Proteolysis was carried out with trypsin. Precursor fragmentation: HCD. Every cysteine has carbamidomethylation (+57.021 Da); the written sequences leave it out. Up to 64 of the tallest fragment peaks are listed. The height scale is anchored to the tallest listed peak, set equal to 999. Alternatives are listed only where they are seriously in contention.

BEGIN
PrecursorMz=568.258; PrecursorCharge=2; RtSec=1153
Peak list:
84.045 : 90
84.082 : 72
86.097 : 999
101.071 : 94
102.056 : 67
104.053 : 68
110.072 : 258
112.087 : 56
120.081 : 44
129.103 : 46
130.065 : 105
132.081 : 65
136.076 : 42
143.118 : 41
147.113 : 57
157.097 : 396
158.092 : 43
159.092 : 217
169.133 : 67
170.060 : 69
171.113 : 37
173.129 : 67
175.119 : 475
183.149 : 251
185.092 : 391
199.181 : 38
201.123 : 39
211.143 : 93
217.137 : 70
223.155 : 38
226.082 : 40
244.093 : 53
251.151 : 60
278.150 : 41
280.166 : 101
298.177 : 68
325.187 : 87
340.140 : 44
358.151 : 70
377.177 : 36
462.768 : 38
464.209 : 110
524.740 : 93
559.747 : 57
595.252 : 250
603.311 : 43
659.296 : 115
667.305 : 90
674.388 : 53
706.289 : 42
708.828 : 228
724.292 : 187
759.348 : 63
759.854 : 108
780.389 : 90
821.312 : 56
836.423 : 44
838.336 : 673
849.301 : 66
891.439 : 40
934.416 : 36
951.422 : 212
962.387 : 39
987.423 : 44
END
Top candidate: SPINEMSSDR (confidence 0.99)
Monoisotopic mass: 1134.4975 Da
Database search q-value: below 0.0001
Precursor neutral mass: 1134.501 Da
Stretches of unproven order: S8-D9
Peak assignments:
| m/z | ion |
|---|---|
| 86.097 | imm. L/I |
| 838.336 | y7 |
| 175.119 | y1 |
| 157.097 | a2 |
| 185.092 | b2 |
| 183.149 | int. PI-CO |
| 595.252 | y5 |
| 951.422 | y8 |
| 724.292 | y6 |
| 464.209 | y4 |
| 280.166 | b3-H2O |
| 524.740 | y9^2 |
| 211.143 | int. PI |
| 84.045 | imm. E-H2O |
| 325.187 | int. PIN |
| 298.177 | b3 |
| 104.053 | imm. M |
| 102.056 | imm. E |
| 559.747 | precursor-NH3^2 |
| 112.087 | imm. R-NH3 |
| 821.312 | y7-NH3 |
| 244.093 | int. NE |
| 158.092 | y1-NH3 |
| 706.289 | y6-H2O |
| 226.082 | int. NE-H2O |
| 377.177 | y3 |